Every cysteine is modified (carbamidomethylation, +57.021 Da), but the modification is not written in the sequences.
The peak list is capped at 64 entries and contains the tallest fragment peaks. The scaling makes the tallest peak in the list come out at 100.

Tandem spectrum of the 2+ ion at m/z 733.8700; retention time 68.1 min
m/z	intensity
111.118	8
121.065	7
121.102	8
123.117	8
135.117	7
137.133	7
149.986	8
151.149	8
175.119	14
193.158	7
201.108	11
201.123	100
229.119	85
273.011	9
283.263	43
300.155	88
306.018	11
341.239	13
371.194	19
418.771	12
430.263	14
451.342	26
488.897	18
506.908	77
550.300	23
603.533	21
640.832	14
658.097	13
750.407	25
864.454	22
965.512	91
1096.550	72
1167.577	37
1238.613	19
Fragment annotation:
175.119 → y1 +R
550.300 → y4 +FID
750.407 → y6 +SL
864.454 → y7 +N
965.512 → y8 +T
1096.550 → y9 +M
1167.577 → y10 +A
1238.613 → y11 +A
229.119 → b2 +DI
300.155 → b3 +A
371.194 → b4 +A
201.123 → a2
Candidate: DIAAMTNSLFIDR 0.99
Elemental formula: C63H103N17O21S
Theoretical neutral mass: 1465.7235 Da
From protein: Tektin-4 (TEKT4, Q8WW24)
Precursor neutral mass: 1465.725 Da
Order not shown by the fragments: D1-I2, S8-L9, F10-D12

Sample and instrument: The sample comes from Homo sapiens. Digestion protease: trypsin. Fragmentation was carried out by HCD.